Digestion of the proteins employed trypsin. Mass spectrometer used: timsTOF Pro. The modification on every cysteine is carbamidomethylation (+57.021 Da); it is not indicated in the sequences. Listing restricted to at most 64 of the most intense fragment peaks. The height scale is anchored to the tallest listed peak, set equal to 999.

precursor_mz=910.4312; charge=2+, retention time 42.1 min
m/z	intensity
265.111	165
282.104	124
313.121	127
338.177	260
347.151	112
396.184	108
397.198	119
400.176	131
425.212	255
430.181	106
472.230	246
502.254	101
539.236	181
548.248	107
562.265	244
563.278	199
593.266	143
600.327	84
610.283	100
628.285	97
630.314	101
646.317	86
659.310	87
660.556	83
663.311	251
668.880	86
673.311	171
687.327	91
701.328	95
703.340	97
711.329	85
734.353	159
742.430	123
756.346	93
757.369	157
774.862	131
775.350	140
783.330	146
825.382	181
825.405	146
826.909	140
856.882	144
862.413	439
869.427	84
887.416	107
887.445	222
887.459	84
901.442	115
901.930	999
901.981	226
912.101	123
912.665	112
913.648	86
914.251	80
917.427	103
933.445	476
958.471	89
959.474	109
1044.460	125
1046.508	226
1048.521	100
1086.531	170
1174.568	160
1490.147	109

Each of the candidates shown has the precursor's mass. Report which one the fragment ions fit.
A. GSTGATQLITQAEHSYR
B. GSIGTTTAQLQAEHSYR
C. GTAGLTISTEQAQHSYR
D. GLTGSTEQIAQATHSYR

D
Per candidate, the matched b and y ions number 3 for A, 4 for B, 3 for C and 12 for D.

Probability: 90%
Peaks accounted for: 338.177 [y2], 347.151 [internal-TGST], 425.212 [y3], 562.265 [y4], 628.285 [b7-H2O], 663.311 [y5], 734.353 [y6], 756.346 [b8-H2O], 774.862 [y14²⁺], 825.405 [y15²⁺], 862.413 [y7], 869.427 [b9-H2O], 887.445 [b9], 901.442 [p-H2O²⁺], 901.930 [p-NH3²⁺], 933.445 [y8], 958.471 [b10], 1046.508 [y9], 1086.531 [b11], 1174.568 [y10]